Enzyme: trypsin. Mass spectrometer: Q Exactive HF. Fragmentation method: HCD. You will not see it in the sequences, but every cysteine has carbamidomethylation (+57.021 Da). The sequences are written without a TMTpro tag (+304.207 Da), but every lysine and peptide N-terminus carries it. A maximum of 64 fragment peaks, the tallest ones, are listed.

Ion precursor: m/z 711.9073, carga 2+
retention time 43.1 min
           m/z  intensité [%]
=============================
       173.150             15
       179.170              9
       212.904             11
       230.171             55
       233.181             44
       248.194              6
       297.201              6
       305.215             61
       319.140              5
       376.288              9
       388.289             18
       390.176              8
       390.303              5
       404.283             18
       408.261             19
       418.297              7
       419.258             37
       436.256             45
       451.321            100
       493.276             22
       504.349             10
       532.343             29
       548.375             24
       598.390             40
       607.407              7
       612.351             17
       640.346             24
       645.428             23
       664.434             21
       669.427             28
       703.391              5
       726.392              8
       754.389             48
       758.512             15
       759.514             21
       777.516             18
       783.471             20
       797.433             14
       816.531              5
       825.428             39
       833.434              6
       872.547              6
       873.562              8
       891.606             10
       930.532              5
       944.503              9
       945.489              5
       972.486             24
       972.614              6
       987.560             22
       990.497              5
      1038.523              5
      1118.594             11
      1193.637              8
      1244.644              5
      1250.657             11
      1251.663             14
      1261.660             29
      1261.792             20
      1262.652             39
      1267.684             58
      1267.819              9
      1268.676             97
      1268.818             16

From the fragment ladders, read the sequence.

With m/z 711.9073 and charge 2+, the precursor has a neutral mass of 1421.800 Da.

Beginning at water plus a proton (19.018), read the y ions from the C-terminus:
y1 451.321: +432.303 = K(+304.21)
y2 598.390: +147.069 = F
y3 669.427: +71.037 = A
y4 783.471: +114.044 = N
y5 930.532: +147.061 = F
y6 987.560: +57.028 = G
Last y -> MH+ (whole peptide): 435.25 = M with the terminal +304.21

b series, read from the N-terminus, beginning at a proton (1.007):
b1 436.256: +435.249 = M with the terminal +304.21
b2 493.276: +57.020 = G
b3 640.346: +147.070 = F
b4 754.389: +114.043 = N
b5 825.428: +71.039 = A
b6 972.486: +147.058 = F
Subtract the last b ion from the whole peptide (MH+, less water): 432.31 = K(+304.21)

The matched peptide reads MGFNAFK and has a calculated mass of 1421.799 Da.

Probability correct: 99%
Ion assignments: 305.215 tag ion | 319.140 int GFN | 390.176 int GFNA | 408.261 a1 | 436.256 b1 | 451.321 y1 | 493.276 b2 | 598.390 y2 | 612.351 a3 | 640.346 b3 | 669.427 y3 | 703.391 precursor-NH3++ | 726.392 a4 | 754.389 b4 | 783.471 y4 | 797.433 a5 | 825.428 b5 | 930.532 y5 | 944.503 a6 | 972.486 b6 | 987.560 y6
Further peaks fit a co-eluting peptide: NIILGGVK/2 at m/z 711.47, with 532.343 b2 | 607.407 y3 | 645.428 b3 | 664.434 y4 | 758.512 b4 | 777.516 y5